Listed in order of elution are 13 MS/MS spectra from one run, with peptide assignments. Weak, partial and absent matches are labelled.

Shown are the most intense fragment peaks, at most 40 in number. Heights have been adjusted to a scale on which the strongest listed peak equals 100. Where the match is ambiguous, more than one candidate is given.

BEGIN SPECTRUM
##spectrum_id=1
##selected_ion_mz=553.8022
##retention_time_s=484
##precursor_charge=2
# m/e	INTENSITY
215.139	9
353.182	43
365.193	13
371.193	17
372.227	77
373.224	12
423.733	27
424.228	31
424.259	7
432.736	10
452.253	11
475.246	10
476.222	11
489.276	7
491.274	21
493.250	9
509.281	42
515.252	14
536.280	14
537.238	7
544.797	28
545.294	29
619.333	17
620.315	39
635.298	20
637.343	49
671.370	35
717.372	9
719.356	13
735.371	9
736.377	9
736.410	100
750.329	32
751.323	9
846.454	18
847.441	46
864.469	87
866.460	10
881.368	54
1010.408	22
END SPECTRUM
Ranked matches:
#1 EIQVQHPAGK, high
Elemental formula: C48H79N15O15
Bonds covered: 6 of 9
Measured neutral mass: 1105.590 Da
Peak identities: a2 (215.139); b3-H2O (353.182); int(VQH) (365.193); b3 (371.193); y4 (372.227); y8-NH3++ (424.228); y8++ (432.736); b4-H2O (452.253); y9++ (489.276); int(QVQH) (493.250); y5 (509.281); parent-H2O++ (544.797); parent-NH3++ (545.294); y6-NH3 (620.315); y6 (637.343); b6-H2O (717.372); b6 (735.371); y7 (736.410); y8-NH3 (847.441); y8 (864.469)

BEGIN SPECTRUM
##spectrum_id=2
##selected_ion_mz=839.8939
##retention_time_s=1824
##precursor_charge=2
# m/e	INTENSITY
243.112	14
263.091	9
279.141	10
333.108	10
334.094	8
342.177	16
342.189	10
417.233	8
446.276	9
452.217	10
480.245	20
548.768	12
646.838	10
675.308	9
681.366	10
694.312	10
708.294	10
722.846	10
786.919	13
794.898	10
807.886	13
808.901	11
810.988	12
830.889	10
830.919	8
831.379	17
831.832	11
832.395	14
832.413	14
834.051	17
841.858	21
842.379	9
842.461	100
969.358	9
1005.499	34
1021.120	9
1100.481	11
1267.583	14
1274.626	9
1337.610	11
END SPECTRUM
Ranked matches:
#1 NQVAM[Oxidation]NPNNTVFDAK, fairly high
Elemental formula: C70H111N21O25S
Bonds covered: 5 of 14
Measured neutral mass: 1677.773 Da
Peak identities: b2 (243.112); b3 (342.177); y4 (480.245); parent-H2O++ (830.889); parent-NH3++ (831.379); y9 (1005.499); b10 (1100.481); y12 (1337.610)

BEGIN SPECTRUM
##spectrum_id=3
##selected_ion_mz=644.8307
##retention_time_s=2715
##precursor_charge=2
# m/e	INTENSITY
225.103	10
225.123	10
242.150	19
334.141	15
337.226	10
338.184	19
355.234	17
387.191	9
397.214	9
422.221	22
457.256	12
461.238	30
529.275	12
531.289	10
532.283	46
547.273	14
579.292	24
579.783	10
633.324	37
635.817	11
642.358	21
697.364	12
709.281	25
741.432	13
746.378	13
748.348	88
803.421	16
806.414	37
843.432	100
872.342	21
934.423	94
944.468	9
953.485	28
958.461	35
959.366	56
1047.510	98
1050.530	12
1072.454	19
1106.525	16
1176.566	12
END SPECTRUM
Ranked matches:
#1 LQLWDTAGQEK, high
Elemental formula: C57H89N15O19
Bonds covered: 6 of 10
Measured neutral mass: 1287.647 Da
Peak identities: b2-NH3 (225.123); b2 (242.150); b3-H2O (337.226); b3 (355.234); y3-NH3 (387.191); y4 (461.238); y5 (532.283); y10-H2O++ (579.292); y10-NH3++ (579.783); y6 (633.324); parent-H2O++ (635.817); y7 (748.348); y8 (934.423); y9 (1047.510)

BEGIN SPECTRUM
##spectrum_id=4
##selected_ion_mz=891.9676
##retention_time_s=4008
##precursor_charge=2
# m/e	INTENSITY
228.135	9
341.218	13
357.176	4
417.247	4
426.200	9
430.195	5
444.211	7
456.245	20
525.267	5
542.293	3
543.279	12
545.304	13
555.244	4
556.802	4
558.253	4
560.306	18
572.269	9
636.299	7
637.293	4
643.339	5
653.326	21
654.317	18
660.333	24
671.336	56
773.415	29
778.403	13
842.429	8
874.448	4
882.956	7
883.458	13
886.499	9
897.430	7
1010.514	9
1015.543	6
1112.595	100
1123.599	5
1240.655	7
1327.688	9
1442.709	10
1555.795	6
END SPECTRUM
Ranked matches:
#1 VQLDSQPEIIDQLER, high
Elemental formula: C76H127N21O28
Bonds covered: 12 of 14
Measured neutral mass: 1781.921 Da
Peak identities: b2 (228.135); b3 (341.218); int(QLD) (357.176); y3 (417.247); int(QLDS) (444.211); b4 (456.245); b5-H2O (525.267); b5 (543.279); y4 (545.304); y9++ (556.802); a6 (643.339); b6-H2O (653.326); y5 (660.333); b6 (671.336); y6 (773.415); y13++ (778.403); y14++ (842.429); parent-H2O++ (882.956); parent-NH3++ (883.458); y7 (886.499); b8 (897.430); b9 (1010.514); y8 (1015.543); y9 (1112.595); b10 (1123.599); y10 (1240.655); y11 (1327.688); y12 (1442.709); y13 (1555.795)

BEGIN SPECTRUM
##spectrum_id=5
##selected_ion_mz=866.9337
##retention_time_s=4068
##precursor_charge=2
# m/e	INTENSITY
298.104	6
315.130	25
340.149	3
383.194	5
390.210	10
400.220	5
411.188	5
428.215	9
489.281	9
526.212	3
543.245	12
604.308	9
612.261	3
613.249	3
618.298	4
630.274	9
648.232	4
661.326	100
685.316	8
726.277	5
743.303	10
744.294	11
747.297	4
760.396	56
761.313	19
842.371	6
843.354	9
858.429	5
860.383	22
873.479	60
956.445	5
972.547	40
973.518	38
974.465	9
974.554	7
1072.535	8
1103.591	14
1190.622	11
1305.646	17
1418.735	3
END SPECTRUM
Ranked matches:
#1 ANEIDSMVLVGDVTNR, high
Elemental formula: C71H121N21O27S
Bonds covered: 11 of 15
Measured neutral mass: 1731.853 Da
Peak identities: b3-NH3 (298.104); b3 (315.130); y3 (390.210); a4 (400.220); b4-NH3 (411.188); b4 (428.215); y4 (489.281); b5-NH3 (526.212); b5 (543.245); y5 (604.308); b6-H2O (612.261); b6-NH3 (613.249); b6 (630.274); y6 (661.326); b7-H2O (743.303); b7-NH3 (744.294); y7 (760.396); b7 (761.313); b8-H2O (842.371); b8-NH3 (843.354); b8 (860.383); y8 (873.479); b9-NH3 (956.445); y9 (972.547); b10 (1072.535); y10 (1103.591); y11 (1190.622); y12 (1305.646); y13 (1418.735)

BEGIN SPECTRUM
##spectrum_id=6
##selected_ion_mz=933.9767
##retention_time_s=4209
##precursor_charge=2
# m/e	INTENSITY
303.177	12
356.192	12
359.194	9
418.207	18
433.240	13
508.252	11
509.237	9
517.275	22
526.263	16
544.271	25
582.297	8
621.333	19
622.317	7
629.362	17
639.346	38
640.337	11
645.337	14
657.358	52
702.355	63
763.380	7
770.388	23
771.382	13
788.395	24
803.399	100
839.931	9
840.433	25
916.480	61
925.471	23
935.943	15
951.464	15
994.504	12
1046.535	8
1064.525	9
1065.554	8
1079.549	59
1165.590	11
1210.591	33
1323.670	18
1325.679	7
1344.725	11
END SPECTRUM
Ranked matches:
#1 STIGGQLMYLTGQVDQR, high
Elemental formula: C79H131N23O27S
Bonds covered: 12 of 16
Measured neutral mass: 1865.939 Da
Peak identities: y2 (303.177); int(IGGQ) (356.192); b4 (359.194); y3 (418.207); y4 (517.275); b6-H2O (526.263); b6 (544.271); a7 (629.362); b7-H2O (639.346); b7-NH3 (640.337); y5 (645.337); b7 (657.358); y6 (702.355); b8-H2O (770.388); b8-NH3 (771.382); b8 (788.395); y7 (803.399); y15++ (839.931); y8 (916.480); parent-NH3++ (925.471); b9 (951.464); b10-H2O (1046.535); y9 (1079.549); b11 (1165.590); y10 (1210.591); y11 (1323.670)

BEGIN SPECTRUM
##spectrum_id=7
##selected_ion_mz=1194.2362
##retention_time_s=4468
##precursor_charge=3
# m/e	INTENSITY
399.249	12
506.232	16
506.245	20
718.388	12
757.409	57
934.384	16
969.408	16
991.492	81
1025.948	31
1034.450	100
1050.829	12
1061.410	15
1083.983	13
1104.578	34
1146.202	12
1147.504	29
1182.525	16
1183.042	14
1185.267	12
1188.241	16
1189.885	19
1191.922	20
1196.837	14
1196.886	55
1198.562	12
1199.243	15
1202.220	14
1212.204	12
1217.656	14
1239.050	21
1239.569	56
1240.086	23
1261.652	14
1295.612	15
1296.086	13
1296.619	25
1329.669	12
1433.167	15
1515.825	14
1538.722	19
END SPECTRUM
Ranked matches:
#1 AIMDC[Carbamidomethyl]GFEHPSEVQHESIPQAILGTDIVC[Carbamidomethyl]QAK, fairly high
Elemental formula: C153H242N42O51S3
Bonds covered: 8 of 31
Measured neutral mass: 3579.687 Da
Peak identities: y4 (506.245); y6 (718.388); y14++ (757.409); b16++ (934.384); b17-NH3++ (969.408); y9 (991.492); b18-NH3++ (1025.948); b18++ (1034.450); b9 (1061.410); y10 (1104.578); b21++ (1182.525); parent-H2O+++ (1188.241); y11 (1217.656); b22++ (1239.050); b23++ (1295.612)

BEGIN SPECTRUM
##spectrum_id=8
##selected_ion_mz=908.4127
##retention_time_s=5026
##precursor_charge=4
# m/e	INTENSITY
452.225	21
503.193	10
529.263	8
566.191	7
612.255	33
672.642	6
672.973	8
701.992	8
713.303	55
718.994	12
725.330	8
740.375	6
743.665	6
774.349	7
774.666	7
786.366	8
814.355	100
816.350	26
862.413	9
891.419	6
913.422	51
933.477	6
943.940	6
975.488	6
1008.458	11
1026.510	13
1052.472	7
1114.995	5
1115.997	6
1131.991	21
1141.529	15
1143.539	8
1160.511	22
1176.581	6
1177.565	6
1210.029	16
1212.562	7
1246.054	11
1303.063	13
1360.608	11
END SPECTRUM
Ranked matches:
#1 FC[Carbamidomethyl]EEFFPGHHPQIFLESC[Carbamidomethyl]GVADLVTTC[Carbamidomethyl]YGGR, fairly high
Elemental formula: C162H232N42O48S3
Bonds covered: 13 of 30
Measured neutral mass: 3629.622 Da
Peak identities: y4 (452.225); b4 (566.191); y5 (612.255); b16+++ (672.642); b16+++ iso1 (672.973); y6 (713.303); y7 (814.355); y8 (913.422); b15++ (943.940); b16++ (1008.458); y9 (1026.510); b18++ (1131.991); y10 (1141.529); b19++ (1160.511); b20++ (1210.029); y11 (1212.562); b22++ (1303.063)

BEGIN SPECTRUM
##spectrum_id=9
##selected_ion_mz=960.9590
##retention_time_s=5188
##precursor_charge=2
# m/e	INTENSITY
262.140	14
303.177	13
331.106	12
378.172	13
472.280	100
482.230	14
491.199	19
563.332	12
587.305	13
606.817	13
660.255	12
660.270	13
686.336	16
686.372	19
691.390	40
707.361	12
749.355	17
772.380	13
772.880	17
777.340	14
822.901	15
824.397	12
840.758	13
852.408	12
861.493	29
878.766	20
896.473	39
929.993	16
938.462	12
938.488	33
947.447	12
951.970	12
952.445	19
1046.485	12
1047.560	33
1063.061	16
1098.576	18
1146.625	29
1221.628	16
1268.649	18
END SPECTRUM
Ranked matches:
#1 EFTMAEIEHFVDPIDK, fairly high
Elemental formula: C87H129N19O28S
Bonds covered: 7 of 15
Measured neutral mass: 1919.903 Da
Peak identities: y2 (262.140); b3 (378.172); y4 (472.280); b4-H2O (491.199); y5 (587.305); y10++ (606.817); y6 (686.372); y13++ (772.380); y13++ iso1 (772.880); y14++ (822.901); parent-NH3++ (952.445)

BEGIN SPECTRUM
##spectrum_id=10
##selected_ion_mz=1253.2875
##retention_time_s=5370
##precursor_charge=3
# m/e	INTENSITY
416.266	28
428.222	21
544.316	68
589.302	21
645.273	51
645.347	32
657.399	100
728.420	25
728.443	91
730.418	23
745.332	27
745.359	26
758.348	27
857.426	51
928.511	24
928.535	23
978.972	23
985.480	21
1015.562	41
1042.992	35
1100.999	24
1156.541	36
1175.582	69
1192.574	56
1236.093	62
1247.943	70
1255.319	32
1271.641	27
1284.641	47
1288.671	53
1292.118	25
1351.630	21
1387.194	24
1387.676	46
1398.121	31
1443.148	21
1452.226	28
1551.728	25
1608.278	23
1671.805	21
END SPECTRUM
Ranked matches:
#1 LSDDVDLVQIGNETHGYVGADLASLC[Carbamidomethyl]SEAALQQIR, fairly high
Elemental formula: C159H257N45O58S
Bonds covered: 13 of 34
Measured neutral mass: 3756.841 Da
Peak identities: y3 (416.266); y4 (544.316); b6 (645.273); y5 (657.399); y6 (728.443); b7 (758.348); b8 (857.426); y8 (928.511); b9 (985.480); y9 (1015.562); b22++ (1156.541); y10 (1175.582); y23-H2O++ (1236.093); y11-NH3 (1271.641); y11 (1288.671); b25++ (1292.118); y26++ (1387.194); b32++ (1671.805)

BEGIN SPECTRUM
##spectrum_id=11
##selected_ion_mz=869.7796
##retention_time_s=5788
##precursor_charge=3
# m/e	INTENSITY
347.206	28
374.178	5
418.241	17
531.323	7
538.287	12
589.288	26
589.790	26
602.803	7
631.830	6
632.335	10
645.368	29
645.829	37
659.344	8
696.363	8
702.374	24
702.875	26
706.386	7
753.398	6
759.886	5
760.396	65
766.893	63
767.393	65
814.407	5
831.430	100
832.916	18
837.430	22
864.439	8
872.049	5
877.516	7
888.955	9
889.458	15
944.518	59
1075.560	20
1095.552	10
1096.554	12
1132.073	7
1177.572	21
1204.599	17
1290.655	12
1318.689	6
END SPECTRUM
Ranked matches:
#1 TDSFNLVANLKSLEMLILDEADR, fairly high
Elemental formula: C113H187N29O39S
Bonds covered: 7 of 22
Measured neutral mass: 2606.317 Da
Peak identities: int(LEM) (374.178); y9++ (538.287); y10++ (602.803); b12++ (645.829); y11++ (659.344); b13++ (702.374); y12++ (702.875); b14++ (766.893); b14++ iso1 (767.393); y7-NH3 (814.407); y7 (831.430); b16++ (888.955); b16++ iso1 (889.458); y8 (944.518); b10 (1075.560); y10 (1204.599); b12 (1290.655)

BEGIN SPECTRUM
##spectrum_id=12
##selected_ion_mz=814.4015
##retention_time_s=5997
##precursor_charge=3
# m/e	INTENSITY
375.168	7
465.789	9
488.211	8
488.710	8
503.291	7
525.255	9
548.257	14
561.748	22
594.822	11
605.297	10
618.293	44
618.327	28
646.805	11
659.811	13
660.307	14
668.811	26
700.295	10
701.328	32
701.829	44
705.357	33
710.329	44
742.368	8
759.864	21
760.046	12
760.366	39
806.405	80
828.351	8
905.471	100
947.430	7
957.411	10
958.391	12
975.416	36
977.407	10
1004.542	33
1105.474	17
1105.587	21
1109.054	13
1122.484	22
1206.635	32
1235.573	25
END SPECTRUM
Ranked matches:
#1 VGDKGYFIQPTIFSDVQDHM[Oxidation]K, low
Measured neutral mass: 2440.183 Da
Peak identities: y8++ (488.211); y8++ iso1 (488.710); y9++ (561.748); y10++ (618.293); y11-H2O++ (659.811); y11-NH3++ (660.307); y11++ (668.811); y8-H2O (957.411); y8-NH3 (958.391); y8 (975.416); y9-NH3 (1105.474); b10 (1105.587); y9 (1122.484); b11 (1206.635); y10 (1235.573)

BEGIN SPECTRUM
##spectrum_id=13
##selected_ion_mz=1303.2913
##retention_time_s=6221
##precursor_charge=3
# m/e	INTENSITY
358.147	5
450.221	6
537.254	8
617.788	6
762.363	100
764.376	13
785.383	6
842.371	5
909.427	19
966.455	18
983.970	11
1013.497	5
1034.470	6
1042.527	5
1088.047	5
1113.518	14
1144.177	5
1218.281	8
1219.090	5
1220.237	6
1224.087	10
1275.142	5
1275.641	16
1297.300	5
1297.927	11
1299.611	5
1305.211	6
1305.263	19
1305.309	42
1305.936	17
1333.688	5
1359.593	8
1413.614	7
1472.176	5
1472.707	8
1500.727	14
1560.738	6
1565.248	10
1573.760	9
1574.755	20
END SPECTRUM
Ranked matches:
#1 ELEEESIRDNFVIVYELLDELMDFGFPQSTDSK, fairly high
Elemental formula: C174H263N39O61S
Bonds covered: 9 of 32
Measured neutral mass: 3906.852 Da
Peak identities: y4 (450.221); y5 (537.254); y7 (762.363); y8 (909.427); y9 (966.455); b18-NH3++ (1088.047); y10 (1113.518); y21++ (1224.087); b21++ (1275.142); parent-H2O+++ (1297.300); y12 (1359.593); b26-NH3++ (1565.248); b26++ (1573.760); b13 (1574.755)

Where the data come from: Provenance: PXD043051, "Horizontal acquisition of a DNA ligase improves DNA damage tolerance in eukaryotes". The sample was prepared from Adineta vaga. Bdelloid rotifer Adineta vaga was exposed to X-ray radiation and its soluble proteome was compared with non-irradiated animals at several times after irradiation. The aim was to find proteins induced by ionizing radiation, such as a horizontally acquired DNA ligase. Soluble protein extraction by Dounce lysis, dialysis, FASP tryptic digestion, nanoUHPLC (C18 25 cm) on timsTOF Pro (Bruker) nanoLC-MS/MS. Sample details: material: whole animal soluble protein extract. Protein cleavage by trypsin. Source instrument: timsTOF Pro.